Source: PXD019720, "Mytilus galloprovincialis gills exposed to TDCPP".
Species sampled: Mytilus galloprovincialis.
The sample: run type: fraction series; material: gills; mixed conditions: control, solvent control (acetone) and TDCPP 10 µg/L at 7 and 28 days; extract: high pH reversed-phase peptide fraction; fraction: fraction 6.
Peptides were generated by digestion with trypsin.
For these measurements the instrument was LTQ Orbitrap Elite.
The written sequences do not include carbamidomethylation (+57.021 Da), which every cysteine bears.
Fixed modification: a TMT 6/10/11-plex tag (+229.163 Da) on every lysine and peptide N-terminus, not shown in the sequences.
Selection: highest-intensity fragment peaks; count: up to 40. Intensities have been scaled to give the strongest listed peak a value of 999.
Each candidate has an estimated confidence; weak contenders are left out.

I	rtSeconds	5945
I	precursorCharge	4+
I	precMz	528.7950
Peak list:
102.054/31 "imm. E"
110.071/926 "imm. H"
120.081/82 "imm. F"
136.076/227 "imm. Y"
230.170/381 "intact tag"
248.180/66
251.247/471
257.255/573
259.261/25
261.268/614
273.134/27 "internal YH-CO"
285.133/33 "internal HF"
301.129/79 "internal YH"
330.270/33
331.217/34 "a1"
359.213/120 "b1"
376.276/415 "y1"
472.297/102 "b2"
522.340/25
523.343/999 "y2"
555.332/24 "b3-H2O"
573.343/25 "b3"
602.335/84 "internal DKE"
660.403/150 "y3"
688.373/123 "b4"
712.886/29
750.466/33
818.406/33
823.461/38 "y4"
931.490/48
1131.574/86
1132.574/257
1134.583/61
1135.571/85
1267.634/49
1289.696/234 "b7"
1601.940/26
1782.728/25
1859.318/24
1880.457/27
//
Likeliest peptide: ELTDKEDYHFK [very strong]
Modifications: only the fixed ones; Chemical formula: C88[13C]12H153N18[15N]3O28; Intensity explained: 61%; Backbone bonds with an ion: 8 of 10; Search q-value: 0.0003; Protein's organism: Mytilus galloprovincialis; Residues the ladder does not order: K5-D7